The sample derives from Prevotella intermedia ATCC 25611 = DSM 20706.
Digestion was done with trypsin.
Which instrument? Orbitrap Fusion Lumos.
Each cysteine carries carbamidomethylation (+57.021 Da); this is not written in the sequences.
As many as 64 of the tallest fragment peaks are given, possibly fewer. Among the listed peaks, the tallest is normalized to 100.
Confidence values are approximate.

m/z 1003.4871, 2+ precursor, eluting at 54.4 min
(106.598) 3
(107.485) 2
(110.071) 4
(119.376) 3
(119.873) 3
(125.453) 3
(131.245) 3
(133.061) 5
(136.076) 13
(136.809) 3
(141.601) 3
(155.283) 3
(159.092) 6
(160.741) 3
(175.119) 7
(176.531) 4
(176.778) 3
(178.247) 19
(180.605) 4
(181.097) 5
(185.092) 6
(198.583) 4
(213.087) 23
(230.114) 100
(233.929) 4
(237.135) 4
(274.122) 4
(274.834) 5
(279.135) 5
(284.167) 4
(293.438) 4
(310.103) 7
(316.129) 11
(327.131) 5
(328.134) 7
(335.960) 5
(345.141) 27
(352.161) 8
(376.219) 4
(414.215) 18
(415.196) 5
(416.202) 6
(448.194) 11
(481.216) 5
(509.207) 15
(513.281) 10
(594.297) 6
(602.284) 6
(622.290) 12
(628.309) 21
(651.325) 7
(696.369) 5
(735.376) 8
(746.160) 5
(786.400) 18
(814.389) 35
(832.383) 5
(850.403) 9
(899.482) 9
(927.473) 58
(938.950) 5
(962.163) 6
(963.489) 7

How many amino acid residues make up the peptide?
The peptide is 16 residues long.

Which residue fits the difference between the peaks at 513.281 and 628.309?
That is a gap of 115.028, so it matches aspartate (D) (residue mass 115.027).

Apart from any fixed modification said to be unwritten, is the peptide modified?
Yes, the following: oxidation on M10.

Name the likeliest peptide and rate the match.
#1 LYHVDWIPTM(ox)YLIDPN [98%]

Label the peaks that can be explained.
133.061 y1
230.114 y2
345.141 y3
414.215 b3
513.281 b4
628.309 b5
814.389 b6
927.473 b7
213.087 y2-NH3
327.131 y3-H2O
899.482 a7
237.135 int. HV
352.161 int. HVD
415.196 int. DWI
509.207 int. PTM(ox)Y
622.290 int. PTM(ox)YL
735.376 int. PTM(ox)YLI
110.071 Imm-H
136.076 Imm-Y
159.092 Imm-W

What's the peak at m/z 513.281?
That's b4 at m/z 513.281, in other words the first 4 residues (LYHV), charge 1+.

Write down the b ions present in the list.
b3, b4, b5, b6 and b7.

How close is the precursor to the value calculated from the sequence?
Against the calculated m/z of 1003.4900, the error is -2.9 ppm.

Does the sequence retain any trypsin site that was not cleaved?
None were missed.